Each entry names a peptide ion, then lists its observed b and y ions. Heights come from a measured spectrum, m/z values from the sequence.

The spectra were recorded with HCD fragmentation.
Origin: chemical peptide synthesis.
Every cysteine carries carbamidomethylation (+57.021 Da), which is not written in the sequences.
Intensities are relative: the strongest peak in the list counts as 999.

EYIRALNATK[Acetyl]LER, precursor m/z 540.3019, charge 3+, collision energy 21
(587.351 999) y(4)
(688.399 799) y(5)
(417.246 699) y(3)
(663.896 639) y(11)²⁺
(873.479 559) y(7)
(759.436 420) y(6)
(344.703 360) y(5)²⁺
(380.222 290) y(6)²⁺
(607.354 280) y(10)²⁺
(304.162 250) y(2)
(437.243 230) y(7)²⁺
(294.179 200) y(4)²⁺
(466.253 130) b(8)²⁺
(175.119 110) y(1)
(745.428 100) y(12)²⁺
(860.462 90) b(7)
(931.500 80) b(8)
(493.785 70) y(8)²⁺
(746.420 70) b(6)
(293.113 60) b(2)
(430.735 60) b(7)²⁺
(516.777 60) b(9)²⁺
(1032.547 50) b(9)
(601.830 40) b(10)²⁺
(633.336 40) b(5)
(209.126 30) y(3)²⁺
(373.713 30) b(6)²⁺
(529.304 20) y(9)²⁺
(317.171 10) b(5)²⁺
(562.298 10) b(4)
(722.893 10) b(12)²⁺

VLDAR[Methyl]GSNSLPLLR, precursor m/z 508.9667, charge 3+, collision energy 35
(498.340 999) y(4)
(656.870 959) y(12)²⁺
(599.357 629) y(11)²⁺
(713.412 440) y(13)²⁺
(175.119 270) y(1)
(914.469 200) b(9)
(249.674 120) y(4)²⁺
(956.552 100) y(9)
(213.160 90) b(2)
(401.287 90) y(3)
(827.437 70) b(8)
(611.424 60) y(5)
(288.203 50) y(2)
(698.456 30) y(6)
(899.531 20) y(8)
(1027.553 20) b(10)
(812.499 10) y(7)

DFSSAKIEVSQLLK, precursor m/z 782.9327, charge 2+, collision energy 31
(929.567 999) y(8)
(147.113 929) y(1)
(651.885 839) y(12)²⁺
(816.483 829) y(7)
(725.419 719) y(13)²⁺
(260.197 669) y(2)
(263.103 619) b(2)
(1057.662 579) y(9)
(749.383 490) b(7)
(588.372 370) y(5)
(1192.584 370) b(11)
(878.425 320) b(8)
(608.369 310) y(11)²⁺
(687.440 280) y(6)
(373.281 270) y(3)
(1128.699 240) y(10)
(1302.763 240) y(12)
(1305.668 240) b(12)
(350.135 230) b(3)
(529.334 220) y(9)²⁺
(1215.731 220) y(11)
(653.338 210) b(12)²⁺
(508.204 200) b(5)
(489.251 150) b(9)²⁺
(596.796 130) b(11)²⁺
(636.299 130) b(6)
(1064.526 130) b(10)
(501.340 120) y(4)
(532.767 100) b(10)²⁺
(1418.753 100) b(13)
(564.853 80) y(10)²⁺